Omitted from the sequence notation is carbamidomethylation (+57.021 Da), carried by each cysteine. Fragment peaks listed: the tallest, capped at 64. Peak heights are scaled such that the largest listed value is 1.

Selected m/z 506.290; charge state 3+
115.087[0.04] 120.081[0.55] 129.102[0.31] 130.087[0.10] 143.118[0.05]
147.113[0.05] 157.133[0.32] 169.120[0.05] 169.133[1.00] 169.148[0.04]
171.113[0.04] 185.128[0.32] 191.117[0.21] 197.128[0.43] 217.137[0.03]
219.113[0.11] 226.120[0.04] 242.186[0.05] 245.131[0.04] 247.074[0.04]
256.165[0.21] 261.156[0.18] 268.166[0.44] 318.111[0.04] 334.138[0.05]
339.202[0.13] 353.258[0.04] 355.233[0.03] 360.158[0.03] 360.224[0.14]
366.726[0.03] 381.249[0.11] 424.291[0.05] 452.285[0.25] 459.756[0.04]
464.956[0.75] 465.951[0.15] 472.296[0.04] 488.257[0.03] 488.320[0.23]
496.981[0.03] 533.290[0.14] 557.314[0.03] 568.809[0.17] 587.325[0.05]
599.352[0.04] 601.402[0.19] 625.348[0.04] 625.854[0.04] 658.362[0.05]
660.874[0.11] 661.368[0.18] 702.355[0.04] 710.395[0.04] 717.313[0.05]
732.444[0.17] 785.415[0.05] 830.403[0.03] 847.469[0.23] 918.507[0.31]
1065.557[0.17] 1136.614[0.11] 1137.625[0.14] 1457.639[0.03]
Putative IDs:
1. PVAIAFADMLKVNK | 99%
PTMs: none; Molecular formula: C70H117N17O18S; Matched intensity: 79%; Species: Homo sapiens
Peak assignments: imm(F) 120.08; y1-H2O 129.10; y1-NH3 130.09; internal VA-CO 143.12; y1 147.11; internal AI-CO 157.13; a2 169.13; internal VA 171.11; internal AI 185.13; internal AF-CO 191.12; b2 197.13; internal ML-CO 217.14; internal AF 219.11; internal LK 242.19; internal ML 245.13; internal DM 247.07; internal AIA 256.17; y2 261.16; b3 268.17; internal ADM 318.11; internal FAD 334.14; internal VAIA 355.23; internal DML 360.16; y3 360.22; y6 2+ 366.73; b4 381.25; a5 424.29; b5 452.29; y8 2+ 459.76; internal MLKV 472.30; y4 488.32; y9 2+ 533.29; y10 2+ 568.81; b6 599.35; y5 601.40; y11 2+ 625.35; y11 2+ iso1 625.85; y12 2+ 660.87; y13 2+ 710.40; y6 732.44; b8 785.42; y7 847.47; y8 918.51; y10 1136.61; y10 iso1 1137.63

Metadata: Sample origin: Homo sapiens. Fragmentation was done with HCD.